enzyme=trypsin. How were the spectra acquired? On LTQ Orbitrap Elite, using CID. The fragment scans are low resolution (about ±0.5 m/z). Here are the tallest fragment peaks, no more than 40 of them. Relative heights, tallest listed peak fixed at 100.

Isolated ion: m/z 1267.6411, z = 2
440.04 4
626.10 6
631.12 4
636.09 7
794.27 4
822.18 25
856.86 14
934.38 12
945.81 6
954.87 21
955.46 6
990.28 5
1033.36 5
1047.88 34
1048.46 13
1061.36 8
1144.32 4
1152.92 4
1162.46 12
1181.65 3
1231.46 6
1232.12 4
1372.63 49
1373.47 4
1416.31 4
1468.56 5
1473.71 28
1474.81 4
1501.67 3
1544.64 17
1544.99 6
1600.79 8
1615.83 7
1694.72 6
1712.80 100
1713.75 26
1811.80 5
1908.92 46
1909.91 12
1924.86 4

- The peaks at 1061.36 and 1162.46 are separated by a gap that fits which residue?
  The distance between the peaks is 101.10, which fits the residue mass of threonine (T), 101.05.

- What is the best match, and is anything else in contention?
  - FYEWPVPAATPELVSESETLIR, probability 99%

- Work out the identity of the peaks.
  631.12 = y5 | 934.38 = y8 | 1372.63 = y12 | 1473.71 = y13 | 1544.64 = y14 | 1615.83 = y15 | 1712.80 = y16 | 856.86 = y16^2 | 1811.80 = y17 | 1908.92 = y18 | 954.87 = y18^2 | 1047.88 = y19^2 | 440.04 = b3 | 626.10 = b4 | 822.18 = b6 | 990.28 = b8 | 1061.36 = b9 | 1162.46 = b10 | 1501.67 = b13 | 1600.79 = b14 | 1694.72 = y16-H2O | 1144.32 = b10-H2O | 794.27 = a6 | 1231.46 = a11 | 1373.47 = y12 isotope | 1474.81 = y13 isotope | 1713.75 = y16 isotope | 1909.91 = y18 isotope

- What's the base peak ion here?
  The ion y16 gives the peak at m/z 1712.80; it corresponds to the last 16 residues (PAATPELVSESETLIR), charge 1+.

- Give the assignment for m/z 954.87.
  The signal at m/z 954.87 is annotated y18^2: the last 18 residues (PVPAATPELVSESETLIR), charge 2+.

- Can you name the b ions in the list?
  b3, b4, b6, b8, b9, b10, b13 and b14.